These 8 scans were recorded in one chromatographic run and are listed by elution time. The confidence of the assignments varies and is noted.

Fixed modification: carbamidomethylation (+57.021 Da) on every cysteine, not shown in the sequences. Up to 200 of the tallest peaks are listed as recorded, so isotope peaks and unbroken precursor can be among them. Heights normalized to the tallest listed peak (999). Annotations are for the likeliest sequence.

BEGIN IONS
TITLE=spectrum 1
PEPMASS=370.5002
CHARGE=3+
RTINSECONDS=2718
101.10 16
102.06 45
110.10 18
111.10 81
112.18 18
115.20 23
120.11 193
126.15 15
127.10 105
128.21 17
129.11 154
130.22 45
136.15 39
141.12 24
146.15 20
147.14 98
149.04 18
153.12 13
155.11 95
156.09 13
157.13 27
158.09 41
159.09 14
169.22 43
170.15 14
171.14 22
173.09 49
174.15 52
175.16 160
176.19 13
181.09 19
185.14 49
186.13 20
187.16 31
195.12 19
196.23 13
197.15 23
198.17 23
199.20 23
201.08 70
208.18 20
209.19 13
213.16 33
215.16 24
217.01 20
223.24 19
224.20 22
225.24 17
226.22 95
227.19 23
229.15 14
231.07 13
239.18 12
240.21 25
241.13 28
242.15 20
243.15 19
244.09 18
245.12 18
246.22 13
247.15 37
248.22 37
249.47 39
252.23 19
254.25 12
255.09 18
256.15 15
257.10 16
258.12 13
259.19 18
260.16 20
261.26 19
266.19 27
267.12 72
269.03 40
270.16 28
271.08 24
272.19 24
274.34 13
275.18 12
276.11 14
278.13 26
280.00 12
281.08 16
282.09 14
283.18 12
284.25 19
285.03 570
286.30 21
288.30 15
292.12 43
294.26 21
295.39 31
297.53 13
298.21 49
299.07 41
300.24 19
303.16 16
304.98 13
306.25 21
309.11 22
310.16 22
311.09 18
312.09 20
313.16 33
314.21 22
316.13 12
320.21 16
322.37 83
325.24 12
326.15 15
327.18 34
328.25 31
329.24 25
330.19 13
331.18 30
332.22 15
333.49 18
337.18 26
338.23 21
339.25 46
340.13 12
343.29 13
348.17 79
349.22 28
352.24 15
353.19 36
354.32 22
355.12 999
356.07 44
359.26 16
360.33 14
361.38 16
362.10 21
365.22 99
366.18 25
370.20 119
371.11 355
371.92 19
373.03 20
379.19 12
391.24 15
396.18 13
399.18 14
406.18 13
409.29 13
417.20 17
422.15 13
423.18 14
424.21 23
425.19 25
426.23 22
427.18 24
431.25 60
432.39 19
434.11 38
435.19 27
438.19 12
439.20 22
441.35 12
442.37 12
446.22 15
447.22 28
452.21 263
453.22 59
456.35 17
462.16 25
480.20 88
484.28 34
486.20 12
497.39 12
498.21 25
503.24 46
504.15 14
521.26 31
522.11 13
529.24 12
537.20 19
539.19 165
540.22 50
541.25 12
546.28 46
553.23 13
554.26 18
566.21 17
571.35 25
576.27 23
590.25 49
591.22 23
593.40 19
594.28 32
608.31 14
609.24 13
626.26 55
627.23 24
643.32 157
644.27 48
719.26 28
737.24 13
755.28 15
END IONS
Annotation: 175.16 y1, 365.22 y2, 452.21 y3, 539.19 y4, 626.26 y5, 155.11 b2, 226.22 b3, 355.12 b4, 484.28 b5, 127.10 a2, 356.07 b4+i, 366.18 y2+i, 453.22 y3+i, 540.22 y4+i, 627.23 y5+i
Best candidate: GPAEESSSW[+3.9949]R (fairly confident, 90%)
Mods: oxidation to kynurenine on W9
Molecular formula: C45H68N14O19
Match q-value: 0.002

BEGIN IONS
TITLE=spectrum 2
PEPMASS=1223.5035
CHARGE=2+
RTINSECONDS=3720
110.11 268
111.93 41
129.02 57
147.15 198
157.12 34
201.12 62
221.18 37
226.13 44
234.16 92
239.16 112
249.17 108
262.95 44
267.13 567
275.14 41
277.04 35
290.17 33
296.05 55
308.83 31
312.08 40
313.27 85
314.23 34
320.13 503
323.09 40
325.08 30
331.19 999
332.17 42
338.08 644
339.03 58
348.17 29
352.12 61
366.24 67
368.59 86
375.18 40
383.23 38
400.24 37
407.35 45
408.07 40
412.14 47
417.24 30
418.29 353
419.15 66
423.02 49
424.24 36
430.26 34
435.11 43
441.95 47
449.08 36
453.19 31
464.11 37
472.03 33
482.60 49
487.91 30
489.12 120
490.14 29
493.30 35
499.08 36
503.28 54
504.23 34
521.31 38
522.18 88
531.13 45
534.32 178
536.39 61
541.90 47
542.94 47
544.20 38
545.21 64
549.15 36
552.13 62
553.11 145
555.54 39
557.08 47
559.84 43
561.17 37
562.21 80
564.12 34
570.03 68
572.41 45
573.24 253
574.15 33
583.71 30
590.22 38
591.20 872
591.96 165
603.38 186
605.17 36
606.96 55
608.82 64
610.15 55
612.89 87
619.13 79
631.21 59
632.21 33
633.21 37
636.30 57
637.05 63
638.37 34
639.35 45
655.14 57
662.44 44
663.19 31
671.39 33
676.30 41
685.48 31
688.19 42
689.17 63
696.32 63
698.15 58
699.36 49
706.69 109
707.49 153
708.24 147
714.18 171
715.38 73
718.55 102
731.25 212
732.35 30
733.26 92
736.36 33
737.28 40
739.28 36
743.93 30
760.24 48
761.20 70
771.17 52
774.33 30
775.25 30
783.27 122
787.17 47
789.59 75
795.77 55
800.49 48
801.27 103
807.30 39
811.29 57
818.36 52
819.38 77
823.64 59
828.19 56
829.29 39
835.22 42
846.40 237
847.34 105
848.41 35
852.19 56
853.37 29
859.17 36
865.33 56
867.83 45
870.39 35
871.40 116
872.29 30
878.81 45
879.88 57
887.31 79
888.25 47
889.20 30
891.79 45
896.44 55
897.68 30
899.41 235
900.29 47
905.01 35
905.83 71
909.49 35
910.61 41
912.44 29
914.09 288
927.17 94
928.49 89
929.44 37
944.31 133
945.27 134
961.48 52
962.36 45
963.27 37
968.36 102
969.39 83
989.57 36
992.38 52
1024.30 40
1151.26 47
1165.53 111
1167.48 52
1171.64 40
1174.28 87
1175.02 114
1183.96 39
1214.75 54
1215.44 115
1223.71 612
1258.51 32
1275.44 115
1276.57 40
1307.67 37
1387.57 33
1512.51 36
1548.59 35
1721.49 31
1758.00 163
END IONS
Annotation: 147.15 y1, 234.16 y2, 331.19 y3, 418.29 y4, 603.38 y6, 846.40 y8, 961.48 y9, 1275.44 y12, 1758.00 y17, 267.13 b2, 338.08 b3, 522.18 b5, 689.17 b6, 899.41 b8, 313.27 y3-H2O, 400.24 y4-H2O, 1258.51 y12-NH3, 249.17 b2-H2O, 320.13 b3-H2O, 417.24 b4-H2O, 591.20 b6-H3PO4, 968.36 b9-H2O, 1387.57 b14-H3PO4, 239.16 a2, 871.40 a8, 731.25 y7 or y14^2, 801.27 b8-H3PO4 or b15^2, 419.15 y4+i, 847.34 y8+i, 900.29 b8+i, 1276.57 y12+i
Best candidate: HEAPSS[+79.9663]PLSGQPCGDDQNASPSK (tentative, 45%); HEAPSS[+79.9663]PISGQPCGDDQNASPSK (tentative, 45%)

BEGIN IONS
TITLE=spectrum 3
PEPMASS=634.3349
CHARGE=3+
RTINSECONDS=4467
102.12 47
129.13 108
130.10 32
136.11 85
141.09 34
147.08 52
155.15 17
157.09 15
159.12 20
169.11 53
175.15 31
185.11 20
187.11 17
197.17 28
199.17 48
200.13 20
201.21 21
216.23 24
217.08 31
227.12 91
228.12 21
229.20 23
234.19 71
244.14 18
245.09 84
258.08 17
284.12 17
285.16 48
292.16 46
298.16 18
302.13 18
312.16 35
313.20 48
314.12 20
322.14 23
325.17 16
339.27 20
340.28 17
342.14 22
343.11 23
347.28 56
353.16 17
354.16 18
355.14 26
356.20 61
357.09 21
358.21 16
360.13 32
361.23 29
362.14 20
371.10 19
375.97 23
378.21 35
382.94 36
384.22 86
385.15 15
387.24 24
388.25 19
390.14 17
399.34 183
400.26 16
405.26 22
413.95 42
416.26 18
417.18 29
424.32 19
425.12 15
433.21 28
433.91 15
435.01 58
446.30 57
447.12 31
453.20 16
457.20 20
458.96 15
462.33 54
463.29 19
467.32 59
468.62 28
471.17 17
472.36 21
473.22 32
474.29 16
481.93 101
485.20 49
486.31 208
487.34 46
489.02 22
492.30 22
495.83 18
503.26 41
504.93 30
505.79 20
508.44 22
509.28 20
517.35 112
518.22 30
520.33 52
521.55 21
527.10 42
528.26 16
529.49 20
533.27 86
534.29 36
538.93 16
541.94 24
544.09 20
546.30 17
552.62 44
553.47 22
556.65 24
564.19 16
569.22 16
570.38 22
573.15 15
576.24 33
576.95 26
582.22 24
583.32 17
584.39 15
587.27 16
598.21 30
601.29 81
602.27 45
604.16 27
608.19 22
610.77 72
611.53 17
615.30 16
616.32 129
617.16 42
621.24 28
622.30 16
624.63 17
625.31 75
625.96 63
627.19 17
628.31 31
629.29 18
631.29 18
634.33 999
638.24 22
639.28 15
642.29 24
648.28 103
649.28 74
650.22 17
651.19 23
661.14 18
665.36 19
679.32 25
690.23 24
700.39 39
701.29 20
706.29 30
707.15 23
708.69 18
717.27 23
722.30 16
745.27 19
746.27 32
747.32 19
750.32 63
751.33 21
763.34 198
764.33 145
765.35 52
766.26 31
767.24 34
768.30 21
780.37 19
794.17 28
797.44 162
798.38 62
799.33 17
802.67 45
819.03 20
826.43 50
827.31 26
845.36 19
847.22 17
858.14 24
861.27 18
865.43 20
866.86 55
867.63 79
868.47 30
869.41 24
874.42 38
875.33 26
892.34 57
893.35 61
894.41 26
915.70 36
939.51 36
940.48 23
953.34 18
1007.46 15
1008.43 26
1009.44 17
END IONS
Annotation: 175.15 y1, 486.31 y4, 601.29 y5, 700.39 y6, 797.44 y7, 399.34 y7^2, 939.51 y9, 915.70 y17^2, 610.77 y17^3, 169.11 b2, 298.16 b3, 582.22 b5, 679.32 b6, 750.32 b7, 481.93 b9^2, 517.35 b10^2, 157.09 y1-H2O, 564.19 b5-H2O, 487.34 y4+i, 701.29 y6+i, 751.33 b7+i, 798.38 y7+i, 940.48 y9+i
Best candidate: APEQRPAPN[+0.9840]AAPVDPTLR (fairly confident, 95%)
Mods: deamidation on N9
Molecular formula: C82H133N25O27

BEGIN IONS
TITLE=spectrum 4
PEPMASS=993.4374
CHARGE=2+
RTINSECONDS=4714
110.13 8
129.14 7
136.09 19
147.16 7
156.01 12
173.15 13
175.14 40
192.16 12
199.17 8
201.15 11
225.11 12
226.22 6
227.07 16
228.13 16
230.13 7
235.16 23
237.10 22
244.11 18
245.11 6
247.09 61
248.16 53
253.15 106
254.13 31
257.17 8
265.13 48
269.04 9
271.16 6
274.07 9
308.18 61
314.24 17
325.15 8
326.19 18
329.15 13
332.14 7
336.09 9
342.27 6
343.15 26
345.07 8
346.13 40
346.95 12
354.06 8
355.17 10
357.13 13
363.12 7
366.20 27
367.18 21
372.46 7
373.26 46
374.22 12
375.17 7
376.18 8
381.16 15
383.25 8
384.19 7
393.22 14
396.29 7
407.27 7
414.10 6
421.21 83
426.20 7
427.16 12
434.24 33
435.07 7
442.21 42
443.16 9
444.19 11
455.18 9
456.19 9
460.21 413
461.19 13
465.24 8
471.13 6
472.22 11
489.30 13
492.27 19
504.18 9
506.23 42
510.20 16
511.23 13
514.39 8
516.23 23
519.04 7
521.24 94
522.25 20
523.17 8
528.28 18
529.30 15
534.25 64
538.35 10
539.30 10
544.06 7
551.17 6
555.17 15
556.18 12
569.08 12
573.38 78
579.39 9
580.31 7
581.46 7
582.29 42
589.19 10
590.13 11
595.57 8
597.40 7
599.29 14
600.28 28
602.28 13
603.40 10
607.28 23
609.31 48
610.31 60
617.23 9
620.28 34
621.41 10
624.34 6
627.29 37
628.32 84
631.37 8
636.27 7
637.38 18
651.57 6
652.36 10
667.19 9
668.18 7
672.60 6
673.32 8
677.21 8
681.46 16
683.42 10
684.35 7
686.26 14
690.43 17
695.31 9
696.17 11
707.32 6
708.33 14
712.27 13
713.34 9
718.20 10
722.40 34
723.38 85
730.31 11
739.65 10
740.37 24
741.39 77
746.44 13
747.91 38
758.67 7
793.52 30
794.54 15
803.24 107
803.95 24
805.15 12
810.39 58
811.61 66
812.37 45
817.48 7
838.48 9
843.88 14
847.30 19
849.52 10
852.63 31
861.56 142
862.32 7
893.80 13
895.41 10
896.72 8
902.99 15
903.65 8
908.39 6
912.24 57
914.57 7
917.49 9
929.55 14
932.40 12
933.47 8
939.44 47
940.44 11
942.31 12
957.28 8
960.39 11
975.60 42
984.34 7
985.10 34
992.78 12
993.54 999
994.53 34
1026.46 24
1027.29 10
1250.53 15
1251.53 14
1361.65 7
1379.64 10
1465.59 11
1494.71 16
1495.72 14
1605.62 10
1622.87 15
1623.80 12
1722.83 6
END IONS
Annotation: 175.14 y1, 274.07 y2, 434.24 y3, 521.24 y4, 620.28 y5, 810.39 y6, 939.44 y7, 1026.46 y8, 582.29 y9^2, 1250.53 y10, 1379.64 y11, 1494.71 y12, 747.91 y12^2, 861.56 y14^2, 912.24 y15^2, 265.13 b2, 492.27 b4, 607.28 b5, 960.39 b8, 1465.59 b12, 504.18 y4-NH3, 602.28 y5-H2O, 573.38 y9-H2O^2, 1605.62 y13-NH3, 247.09 b2-H2O, 346.13 b3-H2O, 589.19 b5-H2O, 590.13 b5-NH3, 942.31 b8-H2O, 237.10 a2, 336.09 a3, 708.33 a6, 803.24 y13-H2O^2 or y13-NH3^2, 435.07 y3+i, 522.25 y4+i, 621.41 y5+i, 940.44 y7+i, 1027.29 y8+i, 1251.53 y10+i, 1495.72 y12+i
Best candidate: YTVQDESHSEW[+3.9949]VSCVR (fairly confident, 90%)
Mods: oxidation to kynurenine on W11
Molecular formula: C83H124N24O31S
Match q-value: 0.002

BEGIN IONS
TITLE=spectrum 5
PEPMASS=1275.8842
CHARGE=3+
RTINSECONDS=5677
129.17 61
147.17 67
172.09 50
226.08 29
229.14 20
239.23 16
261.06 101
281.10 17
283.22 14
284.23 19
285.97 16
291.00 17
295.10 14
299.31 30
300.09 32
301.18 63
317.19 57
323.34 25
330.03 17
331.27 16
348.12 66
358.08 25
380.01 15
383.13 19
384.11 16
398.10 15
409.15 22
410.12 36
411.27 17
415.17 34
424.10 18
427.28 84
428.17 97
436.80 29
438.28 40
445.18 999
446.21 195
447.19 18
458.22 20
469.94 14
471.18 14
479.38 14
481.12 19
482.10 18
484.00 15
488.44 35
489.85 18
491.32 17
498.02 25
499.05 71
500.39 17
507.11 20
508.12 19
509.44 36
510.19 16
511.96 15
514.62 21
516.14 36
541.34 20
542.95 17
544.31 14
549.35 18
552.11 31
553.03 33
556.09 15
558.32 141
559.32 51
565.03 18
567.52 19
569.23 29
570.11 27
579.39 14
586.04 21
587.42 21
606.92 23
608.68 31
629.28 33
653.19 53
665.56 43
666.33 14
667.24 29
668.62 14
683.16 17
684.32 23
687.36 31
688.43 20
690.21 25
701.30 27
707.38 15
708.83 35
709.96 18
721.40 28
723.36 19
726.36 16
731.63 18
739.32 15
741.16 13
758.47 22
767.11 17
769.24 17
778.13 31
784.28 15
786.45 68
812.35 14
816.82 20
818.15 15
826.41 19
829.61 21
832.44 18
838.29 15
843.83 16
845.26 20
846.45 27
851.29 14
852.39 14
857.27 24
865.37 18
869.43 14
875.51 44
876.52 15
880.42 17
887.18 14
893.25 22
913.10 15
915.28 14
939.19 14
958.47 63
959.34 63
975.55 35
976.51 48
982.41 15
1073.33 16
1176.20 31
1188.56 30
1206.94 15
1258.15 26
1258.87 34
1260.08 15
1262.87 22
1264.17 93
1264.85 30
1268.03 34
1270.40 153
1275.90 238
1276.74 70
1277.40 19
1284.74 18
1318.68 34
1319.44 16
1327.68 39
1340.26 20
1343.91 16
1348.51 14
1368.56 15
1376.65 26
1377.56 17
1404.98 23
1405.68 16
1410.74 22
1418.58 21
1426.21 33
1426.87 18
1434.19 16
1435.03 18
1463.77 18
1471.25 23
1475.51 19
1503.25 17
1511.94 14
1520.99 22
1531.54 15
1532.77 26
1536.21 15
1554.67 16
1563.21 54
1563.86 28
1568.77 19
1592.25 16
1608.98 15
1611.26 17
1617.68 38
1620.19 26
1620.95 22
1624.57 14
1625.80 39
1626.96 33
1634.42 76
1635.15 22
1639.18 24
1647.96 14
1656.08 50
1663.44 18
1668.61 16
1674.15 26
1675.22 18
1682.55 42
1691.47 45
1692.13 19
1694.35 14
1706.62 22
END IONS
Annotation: 147.17 y1, 261.06 y2, 348.12 y3, 445.18 y4, 558.32 y5, 687.36 y6, 786.45 y7, 958.47 y9, 1563.21 y29^2, 1620.19 y30^2, 172.09 b2, 301.18 b3, 415.17 b4, 516.14 b5, 701.30 b7, 1327.68 b25^2, 427.28 y4-H2O, 428.17 y4-NH3, 569.23 b6-H2O, 446.21 y4+i, 559.32 y5+i
Best candidate: NGENTANGEEN[+0.9840]GAHTIANNHTDMMEVDGDVEIPSNK (tentative, 50%); NGENTANGEENGAHTIANNHTDMMEVDGDVEIPSNK at M+1 (doubtful, 20%); NGENTANGEENGAHTIANN[+0.9840]HTDMMEVDGDVEIPSNK (doubtful, 10%); NGENTANGEENGAHTIAN[+0.9840]NHTDMMEVDGDVEIPSNK (doubtful, 10%)

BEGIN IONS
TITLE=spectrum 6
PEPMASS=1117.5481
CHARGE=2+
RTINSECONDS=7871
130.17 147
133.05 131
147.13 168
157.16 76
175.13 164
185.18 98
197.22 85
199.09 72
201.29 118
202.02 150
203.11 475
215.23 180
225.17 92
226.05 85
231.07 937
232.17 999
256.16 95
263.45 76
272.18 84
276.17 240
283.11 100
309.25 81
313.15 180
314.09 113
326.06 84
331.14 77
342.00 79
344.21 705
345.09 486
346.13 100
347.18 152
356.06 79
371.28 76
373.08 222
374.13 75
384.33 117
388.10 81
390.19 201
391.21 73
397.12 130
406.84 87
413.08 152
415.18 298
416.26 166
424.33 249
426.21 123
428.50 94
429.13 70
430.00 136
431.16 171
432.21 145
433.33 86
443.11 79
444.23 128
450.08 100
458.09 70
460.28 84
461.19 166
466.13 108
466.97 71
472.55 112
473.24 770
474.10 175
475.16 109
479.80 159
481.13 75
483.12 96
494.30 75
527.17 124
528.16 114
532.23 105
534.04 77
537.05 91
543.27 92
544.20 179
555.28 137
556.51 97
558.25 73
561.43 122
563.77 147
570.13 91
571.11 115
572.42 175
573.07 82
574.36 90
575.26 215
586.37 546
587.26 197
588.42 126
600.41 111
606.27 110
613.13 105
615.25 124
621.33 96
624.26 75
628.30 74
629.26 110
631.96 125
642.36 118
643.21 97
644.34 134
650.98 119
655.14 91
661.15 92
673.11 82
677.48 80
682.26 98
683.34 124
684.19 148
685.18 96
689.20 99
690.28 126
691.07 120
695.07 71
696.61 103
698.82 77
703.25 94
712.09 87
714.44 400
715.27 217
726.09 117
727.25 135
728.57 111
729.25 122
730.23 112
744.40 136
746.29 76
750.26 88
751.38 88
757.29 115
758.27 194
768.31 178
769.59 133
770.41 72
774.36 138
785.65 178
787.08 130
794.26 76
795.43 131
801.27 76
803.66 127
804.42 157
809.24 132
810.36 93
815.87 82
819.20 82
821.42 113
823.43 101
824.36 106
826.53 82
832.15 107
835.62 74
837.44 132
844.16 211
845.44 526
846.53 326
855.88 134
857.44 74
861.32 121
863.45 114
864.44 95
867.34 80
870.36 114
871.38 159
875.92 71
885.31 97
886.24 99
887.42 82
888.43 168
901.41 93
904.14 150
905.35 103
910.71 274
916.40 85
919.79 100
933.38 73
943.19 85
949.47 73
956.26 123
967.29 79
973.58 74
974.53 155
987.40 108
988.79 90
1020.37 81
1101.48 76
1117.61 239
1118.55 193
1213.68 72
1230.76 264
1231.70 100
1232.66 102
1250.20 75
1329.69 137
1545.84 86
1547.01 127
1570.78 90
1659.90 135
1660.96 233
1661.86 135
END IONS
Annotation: 175.13 y1, 232.17 y2, 473.24 y4, 586.37 y5, 714.44 y6, 845.44 y7, 973.58 y8, 1230.76 y11, 1329.69 y12, 1659.90 y15, 231.07 b2, 344.21 b3, 415.18 b4, 575.26 b5, 690.28 b6, 804.42 b7, 905.35 b8, 157.16 y1-H2O, 1213.68 y11-NH3, 397.12 b4-H2O, 558.25 b5-NH3, 888.43 b8-NH3, 987.40 b9-NH3, 203.11 a2, 474.10 y4+i, 587.26 y5+i, 715.27 y6+i, 846.53 y7+i, 1231.70 y11+i
Best candidate: TELACN[+0.9840]NTVIGSQMQLQLGR (fairly confident, 85%); TELACNN[+0.9840]TVIGSQMQLQLGR (doubtful, 15%)
Mods: deamidation on N6
Molecular formula: C91H156N28O33S2
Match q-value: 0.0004

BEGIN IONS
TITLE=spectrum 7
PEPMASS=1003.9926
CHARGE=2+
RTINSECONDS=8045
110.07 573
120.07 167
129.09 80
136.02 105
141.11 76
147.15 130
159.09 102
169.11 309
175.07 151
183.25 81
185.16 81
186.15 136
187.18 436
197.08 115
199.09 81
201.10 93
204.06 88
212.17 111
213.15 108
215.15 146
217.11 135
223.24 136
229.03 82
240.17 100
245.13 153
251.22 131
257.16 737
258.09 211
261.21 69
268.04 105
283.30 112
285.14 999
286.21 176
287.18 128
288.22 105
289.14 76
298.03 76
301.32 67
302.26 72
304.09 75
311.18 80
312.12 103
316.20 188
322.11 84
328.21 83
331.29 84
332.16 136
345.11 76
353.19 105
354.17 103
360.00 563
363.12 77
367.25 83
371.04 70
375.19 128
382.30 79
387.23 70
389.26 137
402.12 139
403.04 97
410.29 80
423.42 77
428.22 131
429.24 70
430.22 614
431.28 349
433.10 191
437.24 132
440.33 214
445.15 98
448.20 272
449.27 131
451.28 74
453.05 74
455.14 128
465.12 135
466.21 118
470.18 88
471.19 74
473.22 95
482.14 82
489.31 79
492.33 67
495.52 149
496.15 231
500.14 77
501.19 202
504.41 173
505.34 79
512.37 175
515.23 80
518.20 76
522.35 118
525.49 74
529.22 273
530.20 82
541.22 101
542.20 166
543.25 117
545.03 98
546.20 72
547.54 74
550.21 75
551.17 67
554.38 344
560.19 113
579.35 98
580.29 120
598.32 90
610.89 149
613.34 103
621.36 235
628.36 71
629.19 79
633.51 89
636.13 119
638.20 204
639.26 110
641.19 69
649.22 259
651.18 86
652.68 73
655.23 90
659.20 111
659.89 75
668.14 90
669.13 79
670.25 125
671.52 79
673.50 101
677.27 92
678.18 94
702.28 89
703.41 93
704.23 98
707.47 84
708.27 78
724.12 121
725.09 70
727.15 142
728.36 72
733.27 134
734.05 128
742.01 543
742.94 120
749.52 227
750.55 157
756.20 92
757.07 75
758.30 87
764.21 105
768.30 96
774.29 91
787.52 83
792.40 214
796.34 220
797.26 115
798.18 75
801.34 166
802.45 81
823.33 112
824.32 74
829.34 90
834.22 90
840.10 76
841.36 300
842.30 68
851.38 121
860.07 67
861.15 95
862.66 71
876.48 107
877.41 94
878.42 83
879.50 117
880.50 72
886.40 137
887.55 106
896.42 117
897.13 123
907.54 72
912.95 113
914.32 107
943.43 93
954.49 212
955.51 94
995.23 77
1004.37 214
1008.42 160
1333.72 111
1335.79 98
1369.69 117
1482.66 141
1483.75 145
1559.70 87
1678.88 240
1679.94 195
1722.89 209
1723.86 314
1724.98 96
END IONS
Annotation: 175.07 y1, 451.28 y3, 579.35 y4, 749.52 y6, 547.54 y9^2, 1369.69 y11, 1559.70 y12, 1722.89 y13, 285.14 b2, 448.20 b3, 638.20 b4, 801.34 b5, 914.32 b6, 430.22 b3-H2O, 896.42 b6-H2O, 257.16 a2, 886.40 a6, 995.23 parent-H2O^2, 120.07 imm. F, 136.02 imm. Y, 639.26 b4+i, 802.45 b5+i
Best candidate: HFYW[+3.9949]YLTNEGIQYLR (fairly confident, 90%)
Mods: oxidation to kynurenine on W4
Molecular formula: C96H131N23O25
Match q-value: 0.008

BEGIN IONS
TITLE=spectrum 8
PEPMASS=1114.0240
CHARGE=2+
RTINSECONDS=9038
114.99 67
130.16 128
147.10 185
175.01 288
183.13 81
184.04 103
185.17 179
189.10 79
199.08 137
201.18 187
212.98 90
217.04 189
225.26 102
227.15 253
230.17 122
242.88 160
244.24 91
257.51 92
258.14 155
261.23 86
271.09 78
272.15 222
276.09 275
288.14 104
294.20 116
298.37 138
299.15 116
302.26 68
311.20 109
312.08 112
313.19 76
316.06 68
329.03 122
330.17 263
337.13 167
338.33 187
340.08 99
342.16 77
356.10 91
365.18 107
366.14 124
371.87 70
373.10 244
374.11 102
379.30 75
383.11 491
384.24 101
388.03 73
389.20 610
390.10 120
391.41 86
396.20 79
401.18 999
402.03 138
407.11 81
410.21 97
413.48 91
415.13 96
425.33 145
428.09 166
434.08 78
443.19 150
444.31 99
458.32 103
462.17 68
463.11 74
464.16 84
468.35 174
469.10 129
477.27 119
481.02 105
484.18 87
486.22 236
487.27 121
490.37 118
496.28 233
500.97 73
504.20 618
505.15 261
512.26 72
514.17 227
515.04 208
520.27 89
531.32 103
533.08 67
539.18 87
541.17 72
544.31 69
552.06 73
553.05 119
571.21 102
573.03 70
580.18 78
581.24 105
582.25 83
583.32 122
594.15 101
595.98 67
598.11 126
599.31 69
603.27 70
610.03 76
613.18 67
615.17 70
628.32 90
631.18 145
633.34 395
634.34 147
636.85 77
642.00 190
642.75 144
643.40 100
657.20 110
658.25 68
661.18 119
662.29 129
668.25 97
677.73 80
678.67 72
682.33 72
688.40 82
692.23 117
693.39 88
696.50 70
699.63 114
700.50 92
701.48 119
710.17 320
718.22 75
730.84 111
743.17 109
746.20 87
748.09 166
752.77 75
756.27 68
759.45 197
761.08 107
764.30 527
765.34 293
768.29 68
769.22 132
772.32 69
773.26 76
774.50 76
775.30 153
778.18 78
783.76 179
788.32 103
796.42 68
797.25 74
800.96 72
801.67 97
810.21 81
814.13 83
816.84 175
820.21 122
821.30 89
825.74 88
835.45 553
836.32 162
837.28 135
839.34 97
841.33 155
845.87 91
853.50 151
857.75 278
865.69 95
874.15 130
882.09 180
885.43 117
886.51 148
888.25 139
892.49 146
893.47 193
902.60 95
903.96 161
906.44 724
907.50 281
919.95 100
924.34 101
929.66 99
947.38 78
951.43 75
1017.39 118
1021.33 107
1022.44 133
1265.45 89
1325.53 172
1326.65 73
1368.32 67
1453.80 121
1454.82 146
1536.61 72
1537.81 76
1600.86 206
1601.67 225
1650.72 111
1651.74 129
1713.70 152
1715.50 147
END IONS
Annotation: 175.01 y1, 276.09 y2, 389.20 y3, 504.20 y4, 633.34 y5, 764.30 y6, 835.45 y7, 906.44 y8, 1325.53 y11, 800.96 y13^2, 1713.70 y14, 185.17 b2, 272.15 b3, 401.18 b4, 514.17 b5, 774.50 b7, 258.14 y2-H2O, 383.11 b4-H2O, 496.28 b5-H2O, 756.27 b7-H2O, 885.43 b8-NH3, 486.22 a5 or y4-H2O, 384.24 b4-H2O+i, 390.10 y3+i, 402.03 b4+i, 505.15 y4+i, 634.34 y5+i, 765.34 y6+i, 836.32 y7+i, 907.50 y8+i, 1326.65 y11+i
Best candidate: LASEILM[+15.9949]QNW[+3.9949]DAAMEDLTR (fairly confident, 85%)
Mods: oxidation on M7 and oxidation to kynurenine on W10
Molecular formula: C93H151N25O34S2
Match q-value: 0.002

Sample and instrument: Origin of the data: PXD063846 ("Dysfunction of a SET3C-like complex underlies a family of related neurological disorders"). Species of origin: Mus musculus. Peptides were produced with trypsin as the protease. The method of fragmentation was HCD. The fragment scans are low resolution (about ±0.5 m/z).